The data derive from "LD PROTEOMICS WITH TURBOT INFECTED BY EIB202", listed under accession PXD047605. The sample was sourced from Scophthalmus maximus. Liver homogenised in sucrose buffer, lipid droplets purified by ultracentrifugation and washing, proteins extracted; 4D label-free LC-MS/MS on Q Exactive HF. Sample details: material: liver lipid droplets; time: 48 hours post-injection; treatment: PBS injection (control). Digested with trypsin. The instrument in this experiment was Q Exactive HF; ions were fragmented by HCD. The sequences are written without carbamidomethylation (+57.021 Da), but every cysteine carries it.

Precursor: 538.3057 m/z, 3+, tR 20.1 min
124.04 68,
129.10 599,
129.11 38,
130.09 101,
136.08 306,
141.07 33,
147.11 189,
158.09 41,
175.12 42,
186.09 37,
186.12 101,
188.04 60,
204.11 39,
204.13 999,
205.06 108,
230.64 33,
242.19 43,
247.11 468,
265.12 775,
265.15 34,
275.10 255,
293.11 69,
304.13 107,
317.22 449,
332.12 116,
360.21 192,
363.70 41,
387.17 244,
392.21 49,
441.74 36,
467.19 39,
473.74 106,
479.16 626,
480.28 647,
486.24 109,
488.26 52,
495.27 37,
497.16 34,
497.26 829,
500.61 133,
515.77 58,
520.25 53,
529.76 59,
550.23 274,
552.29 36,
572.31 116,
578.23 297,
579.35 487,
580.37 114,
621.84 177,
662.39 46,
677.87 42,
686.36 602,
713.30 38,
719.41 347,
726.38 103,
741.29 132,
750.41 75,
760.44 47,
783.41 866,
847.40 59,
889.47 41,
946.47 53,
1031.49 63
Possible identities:
- LKEVLLQVDDERR (prob. 0.45)
- LKEVILQVDDERR (prob. 0.45)
These differ only by I and L, which have the same mass.
Explained peaks for the leading candidate: 129.11 is imm R, 158.09 is y1-NH3, 175.12 is y1, 230.64 is y3++, 242.19 is b2, 500.61 is y12+++, 515.77 is y8++, 572.31 is y9++, 621.84 is y10++, 686.36 is y11++, 750.41 is y12++
Probably mixed in: EYGM[+15.9949]VYLGK [z=2] - 147.11 is y1, 204.13 is y2, 293.11 is b2, 317.22 is y3, 480.28 is y4, 579.35 is y5, 726.38 is y6, 783.41 is y7, 946.47 is y8